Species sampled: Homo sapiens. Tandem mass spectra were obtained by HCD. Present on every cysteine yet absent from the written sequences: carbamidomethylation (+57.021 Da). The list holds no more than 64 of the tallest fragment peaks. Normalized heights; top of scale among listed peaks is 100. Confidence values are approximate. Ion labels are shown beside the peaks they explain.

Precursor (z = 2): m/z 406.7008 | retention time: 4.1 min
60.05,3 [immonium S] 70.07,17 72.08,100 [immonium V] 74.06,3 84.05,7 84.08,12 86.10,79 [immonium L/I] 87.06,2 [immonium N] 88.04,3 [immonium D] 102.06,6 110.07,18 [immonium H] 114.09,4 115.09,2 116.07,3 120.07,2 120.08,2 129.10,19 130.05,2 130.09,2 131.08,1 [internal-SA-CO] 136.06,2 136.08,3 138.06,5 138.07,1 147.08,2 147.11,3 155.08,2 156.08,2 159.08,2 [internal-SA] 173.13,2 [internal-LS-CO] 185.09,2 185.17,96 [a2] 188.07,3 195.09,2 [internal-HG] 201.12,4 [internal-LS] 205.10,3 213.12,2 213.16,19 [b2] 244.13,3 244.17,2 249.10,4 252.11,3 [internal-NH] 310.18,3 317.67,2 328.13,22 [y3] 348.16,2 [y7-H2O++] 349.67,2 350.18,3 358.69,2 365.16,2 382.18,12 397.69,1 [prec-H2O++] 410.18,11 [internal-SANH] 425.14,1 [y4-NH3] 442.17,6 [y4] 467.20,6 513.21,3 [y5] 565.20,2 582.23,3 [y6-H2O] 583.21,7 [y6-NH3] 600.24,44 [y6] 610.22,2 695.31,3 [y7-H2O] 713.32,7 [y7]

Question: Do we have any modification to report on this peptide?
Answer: No, none.

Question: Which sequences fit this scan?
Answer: VLSANHGD
Chance of being right: 99%